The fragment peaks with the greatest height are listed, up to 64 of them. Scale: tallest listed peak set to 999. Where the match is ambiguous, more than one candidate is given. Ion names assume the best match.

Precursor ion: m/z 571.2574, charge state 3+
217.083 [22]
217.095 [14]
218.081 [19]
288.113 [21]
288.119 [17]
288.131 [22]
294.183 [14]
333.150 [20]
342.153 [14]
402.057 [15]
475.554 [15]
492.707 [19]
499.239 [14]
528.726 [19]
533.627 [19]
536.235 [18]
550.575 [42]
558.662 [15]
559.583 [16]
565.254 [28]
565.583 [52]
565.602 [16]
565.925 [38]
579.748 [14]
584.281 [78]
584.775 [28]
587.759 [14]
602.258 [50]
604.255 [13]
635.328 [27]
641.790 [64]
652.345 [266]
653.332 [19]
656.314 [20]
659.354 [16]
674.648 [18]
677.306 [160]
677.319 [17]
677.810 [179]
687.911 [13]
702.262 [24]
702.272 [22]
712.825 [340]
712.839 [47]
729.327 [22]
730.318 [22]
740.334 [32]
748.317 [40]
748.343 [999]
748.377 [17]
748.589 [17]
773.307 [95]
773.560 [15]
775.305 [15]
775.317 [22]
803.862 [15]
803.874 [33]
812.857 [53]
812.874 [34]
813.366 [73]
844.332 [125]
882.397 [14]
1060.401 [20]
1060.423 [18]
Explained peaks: {"y2 +FK": 294.18, "y5 +PNF": 652.35, "y7 +DD": 882.40, "y9^2+ +RE": 584.28, "y10^2+ +D": 641.79, "y11^2+ +A": 677.31, "y12^2+ +A": 712.83, "y12^3+": 475.55, "y13^2+ +A": 748.34, "y14^2+ +E": 812.87, "b2 +SE": 217.08, "b3 +A": 288.12, "b10": 1060.42, "y5-NH3": 635.33, "y14-H2O^2+": 803.86, "b7-H2O^2+": 342.15, "parent-H2O^3+": 565.25, "parent-NH3^3+": 565.58, "y11^2+ 13C": 677.81}
Proposed sequence: SEAAADREDDPNFFK
Probability correct: 99%
Other possibilities: none close
Modified residues: none; Elemental formula: C73H106N20O28; Intensity explained: 66%; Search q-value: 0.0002; Source protein: Glutamate dehydrogenase 1, mitochondrial (Glud1, P26443); Protein positions: 54-68; Precursor neutral mass: 1710.750 Da

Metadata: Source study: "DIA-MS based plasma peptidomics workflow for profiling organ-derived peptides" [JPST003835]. The biological material was derived from Mus musculus. Experimental condition: material: liver; extract: endogenous peptide extract. The peptides under study were measured in the absence of a protease digestion step. The data come from timsTOF HT.